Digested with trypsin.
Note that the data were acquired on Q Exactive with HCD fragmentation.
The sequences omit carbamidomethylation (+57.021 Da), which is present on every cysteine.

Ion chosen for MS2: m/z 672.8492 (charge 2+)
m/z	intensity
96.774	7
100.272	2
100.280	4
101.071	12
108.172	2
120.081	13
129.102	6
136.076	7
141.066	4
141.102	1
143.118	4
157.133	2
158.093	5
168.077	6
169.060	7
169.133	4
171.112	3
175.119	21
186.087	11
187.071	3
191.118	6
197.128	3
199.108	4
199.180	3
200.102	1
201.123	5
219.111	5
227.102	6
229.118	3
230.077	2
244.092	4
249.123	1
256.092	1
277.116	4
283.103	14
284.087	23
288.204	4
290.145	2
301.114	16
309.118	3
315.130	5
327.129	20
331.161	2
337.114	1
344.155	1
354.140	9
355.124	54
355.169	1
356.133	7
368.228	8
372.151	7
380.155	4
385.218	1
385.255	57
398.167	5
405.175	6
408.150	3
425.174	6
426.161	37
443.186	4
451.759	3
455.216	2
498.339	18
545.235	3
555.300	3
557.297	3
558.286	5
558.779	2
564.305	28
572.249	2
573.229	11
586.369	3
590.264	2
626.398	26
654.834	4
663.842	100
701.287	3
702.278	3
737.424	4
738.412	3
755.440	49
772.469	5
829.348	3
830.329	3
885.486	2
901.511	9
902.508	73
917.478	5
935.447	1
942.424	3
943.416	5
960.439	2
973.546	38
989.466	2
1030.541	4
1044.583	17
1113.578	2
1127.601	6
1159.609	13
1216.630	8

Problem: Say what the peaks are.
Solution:
663.84,p-H2O++
902.51,y7
385.26,y3
355.12,b4-NH3
755.44,y6
973.55,y8
426.16,b5-NH3
626.40,y5
284.09,b3-NH3
175.12,y1
498.34,y4
1044.58,y9
301.11,b3
283.10,b3-H2O
1159.61,y10
120.08,immonium F
101.07,a1
186.09,b2
573.23,b6-NH3
354.14,b4-H2O
1216.63,y11
368.23,y3-NH3
372.15,b4
169.06,b2-NH3
168.08,b2-H2O
425.17,b5-H2O
191.12,int AF-CO
405.18,int FEQ
219.11,int AF
943.42,b9-NH3
158.09,a2
315.13,int GDAA
244.09,int GDA
288.20,y2
277.12,int FE
443.19,b5
737.42,y6-H2O
702.28,b7-NH3
701.29,b7-H2O
942.42,b9-H2O
187.07,int DA
738.41,y6-NH3
829.35,b8-H2O
451.76,y7++
830.33,b8-NH3
885.49,y7-NH3
572.25,b6-H2O
960.44,b9
249.12,int FE-CO
344.16,a4

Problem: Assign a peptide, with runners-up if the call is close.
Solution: QGDAAFEQLPIR (confidence 99%)

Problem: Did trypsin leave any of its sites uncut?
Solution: Zero.

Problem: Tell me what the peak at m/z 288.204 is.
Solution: m/z 288.204: y2, the last 2 residues (IR), charge 1+.

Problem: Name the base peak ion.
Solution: m/z 663.842 is identified as p-H2O++, representing the whole peptide after loss of water.

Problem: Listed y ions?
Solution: y1, y2, y3, y4, y5, y6, y7, y8, y9, y10 and y11.